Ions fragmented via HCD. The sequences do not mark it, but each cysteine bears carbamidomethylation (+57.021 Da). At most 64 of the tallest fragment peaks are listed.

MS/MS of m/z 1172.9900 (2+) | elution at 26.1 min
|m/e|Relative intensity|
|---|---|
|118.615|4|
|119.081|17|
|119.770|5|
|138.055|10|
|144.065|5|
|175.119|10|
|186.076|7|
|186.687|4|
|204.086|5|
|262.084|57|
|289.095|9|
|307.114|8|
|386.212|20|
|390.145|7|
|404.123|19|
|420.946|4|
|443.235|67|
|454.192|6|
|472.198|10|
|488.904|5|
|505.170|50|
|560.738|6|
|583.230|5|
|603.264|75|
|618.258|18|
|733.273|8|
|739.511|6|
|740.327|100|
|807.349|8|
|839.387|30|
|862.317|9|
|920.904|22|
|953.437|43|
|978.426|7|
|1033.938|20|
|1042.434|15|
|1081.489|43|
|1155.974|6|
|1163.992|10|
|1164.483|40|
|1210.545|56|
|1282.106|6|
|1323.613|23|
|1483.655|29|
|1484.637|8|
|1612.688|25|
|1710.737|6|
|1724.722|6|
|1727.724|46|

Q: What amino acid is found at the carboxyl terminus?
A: Arginine (R)

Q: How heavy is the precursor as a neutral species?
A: Subtract 1.00728 from the m/z and multiply the result by 2: 2343.965 Da.

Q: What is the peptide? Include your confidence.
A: TCQDIDECLEQNVHCGPNR (0.99)

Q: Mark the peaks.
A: y1 +R 175.12, y3 +PN 386.21, y4 +G 443.24, y5 +C 603.26, y6 +H 740.33, y7 +V 839.39, y8 +N 953.44, y9 +Q 1081.49, y10 +E 1210.55, y11 +L 1323.61, y12 +C 1483.66, y13 +E 1612.69, y14 +D 1727.72, y15++ +I 920.90, y16++ +D 978.43, y17++ +Q 1042.43, b2 +TC 262.08, b3 +Q 390.15, b4 +D 505.17, b5 +I 618.26, b6 +D 733.27, b7 +E 862.32, y17-NH3++ 1033.94, b14-H2O 1724.72, precursor-H2O++ 1163.99, precursor-NH3++ 1164.48, int(CQ) 289.10, int(CQD) 404.12

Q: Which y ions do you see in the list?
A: y1, y3, y4, y5, y6, y7, y8, y9, y10, y11, y12, y13, y14, y15, y16 and y17.

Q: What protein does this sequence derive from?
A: Hemicentin-1 (HMCN1, Q96RW7), residues 5469 to 5487.

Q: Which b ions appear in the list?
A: b2, b3, b4, b5, b6 and b7.

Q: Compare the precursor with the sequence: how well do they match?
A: The calculated value is m/z 1172.9888, and the resulting error is +1.0 ppm.